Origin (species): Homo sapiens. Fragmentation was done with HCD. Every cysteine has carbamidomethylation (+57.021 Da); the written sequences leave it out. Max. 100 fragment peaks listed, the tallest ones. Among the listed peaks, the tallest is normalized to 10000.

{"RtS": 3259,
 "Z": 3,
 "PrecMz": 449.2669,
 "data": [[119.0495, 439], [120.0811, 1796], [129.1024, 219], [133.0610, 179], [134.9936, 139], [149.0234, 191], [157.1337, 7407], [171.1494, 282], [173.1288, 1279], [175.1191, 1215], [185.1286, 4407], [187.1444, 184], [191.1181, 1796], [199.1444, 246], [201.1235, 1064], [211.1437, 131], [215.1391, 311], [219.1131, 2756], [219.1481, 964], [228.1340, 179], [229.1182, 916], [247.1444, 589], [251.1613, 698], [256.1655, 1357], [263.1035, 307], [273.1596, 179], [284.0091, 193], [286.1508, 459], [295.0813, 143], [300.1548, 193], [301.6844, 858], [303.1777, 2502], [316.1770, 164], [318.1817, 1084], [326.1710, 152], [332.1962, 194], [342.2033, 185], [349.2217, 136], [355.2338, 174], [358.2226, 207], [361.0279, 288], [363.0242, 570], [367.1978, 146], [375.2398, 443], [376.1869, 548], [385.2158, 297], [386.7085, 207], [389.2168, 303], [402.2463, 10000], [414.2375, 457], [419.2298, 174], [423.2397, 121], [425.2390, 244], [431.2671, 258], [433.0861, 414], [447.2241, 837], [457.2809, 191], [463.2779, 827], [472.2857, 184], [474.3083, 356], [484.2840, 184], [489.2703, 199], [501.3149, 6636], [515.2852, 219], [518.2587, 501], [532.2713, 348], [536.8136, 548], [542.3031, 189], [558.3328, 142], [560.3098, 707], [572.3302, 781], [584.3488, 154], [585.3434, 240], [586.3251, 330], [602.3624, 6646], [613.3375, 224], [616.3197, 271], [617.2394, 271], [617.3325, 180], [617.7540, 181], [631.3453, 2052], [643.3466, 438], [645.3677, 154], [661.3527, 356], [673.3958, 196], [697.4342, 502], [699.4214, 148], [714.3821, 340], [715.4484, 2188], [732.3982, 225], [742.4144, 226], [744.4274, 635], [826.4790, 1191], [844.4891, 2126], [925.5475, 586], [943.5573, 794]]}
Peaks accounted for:
y1 +R: 175.1191
y2 +Q: 303.1777
y3 +V: 402.2463
y4 +V: 501.3149
y4++: 251.1613
y5 +T: 602.3624
y5++: 301.6844
y6 +L: 715.4484
y6++: 358.2226
y7 +E: 844.4891
y8 +V: 943.5573
y8++: 472.2857
b2 +AL: 185.1286
b3 +A: 256.1655
b6 +FVE: 631.3453
b7 +L: 744.4274
y2-NH3: 286.1508
y5-H2O: 584.3488
y6-H2O: 697.4342
y6-H2O++: 349.2217
y7-H2O: 826.4790
y7-NH3++: 414.2375
y8-H2O: 925.5475
y8-H2O++: 463.2779
y9-H2O++: 536.8136
y10-H2O++: 572.3302
b6-H2O: 613.3375
a2: 157.1337
p++: 673.3958
int(VV-CO): 171.1494
int(TV-CO): 173.1288
int(LT-CO): 187.1444
int(AF-CO): 191.1181
int(VV): 199.1444
int(TV): 201.1235
int(LT): 215.1391
int(AF): 219.1131
int(FV-CO): 219.1481
int(VQ): 228.1340
int(VE): 229.1182
int(FV): 247.1444
int(AFV): 318.1817
int(LAF): 332.1962
int(VEL): 342.2033
int(FVE): 376.1869
int(LAFV): 431.2671
int(AFVE): 447.2241
int(FVEL): 489.2703
Imm-F: 120.0811
Candidate: ALAFVELTVVQR
P(correct): 99%
Could also be: none
Modifications: none
Calculated mass: 1344.7765 Da
Backbone bonds with an ion: 10 of 11
Protein match: Peroxisomal acyl-coenzyme A oxidase 3 (ACOX3, O15254)
Species: Homo sapiens
Precursor neutral mass: 1344.779 Da
Order taken from the database: A1-L2